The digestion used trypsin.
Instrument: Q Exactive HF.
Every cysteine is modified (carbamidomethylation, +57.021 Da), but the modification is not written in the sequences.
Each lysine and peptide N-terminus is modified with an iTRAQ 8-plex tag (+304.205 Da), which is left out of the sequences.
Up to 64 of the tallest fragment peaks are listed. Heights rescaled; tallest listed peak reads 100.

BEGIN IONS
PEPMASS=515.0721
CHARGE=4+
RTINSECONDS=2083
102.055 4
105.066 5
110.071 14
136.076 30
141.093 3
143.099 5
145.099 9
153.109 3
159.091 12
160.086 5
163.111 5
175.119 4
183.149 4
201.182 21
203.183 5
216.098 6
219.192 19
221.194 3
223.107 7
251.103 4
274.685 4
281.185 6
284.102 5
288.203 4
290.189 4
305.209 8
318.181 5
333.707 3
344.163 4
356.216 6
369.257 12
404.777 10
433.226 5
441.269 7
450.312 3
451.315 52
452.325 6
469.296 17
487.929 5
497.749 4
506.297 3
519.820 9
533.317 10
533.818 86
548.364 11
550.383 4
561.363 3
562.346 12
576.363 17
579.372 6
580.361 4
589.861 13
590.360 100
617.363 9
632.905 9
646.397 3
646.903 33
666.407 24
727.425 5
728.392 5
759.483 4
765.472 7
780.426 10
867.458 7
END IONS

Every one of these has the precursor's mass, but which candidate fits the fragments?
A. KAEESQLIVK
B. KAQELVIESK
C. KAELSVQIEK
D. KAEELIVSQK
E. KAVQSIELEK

Candidate D, KAEELIVSQK. The b and y ion matches total 6 for A, 4 for B, 5 for C, 12 for D and 4 for E.

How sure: 99%
Matched peaks: 102.06 [imm(E)], 216.10 [internal-SQ], 290.19 [y2++], 305.21 [tag ion], 333.71 [y3++], 356.22 [internal-ELI], 369.26 [b1++], 404.78 [b2++], 451.32 [y1+], 469.30 [b3++], 533.82 [b4++], 561.36 [y2-H2O+], 562.35 [y2-NH3+], 579.37 [y2+], 590.36 [b5++], 646.90 [b6++], 666.41 [y3+], 765.47 [y4+]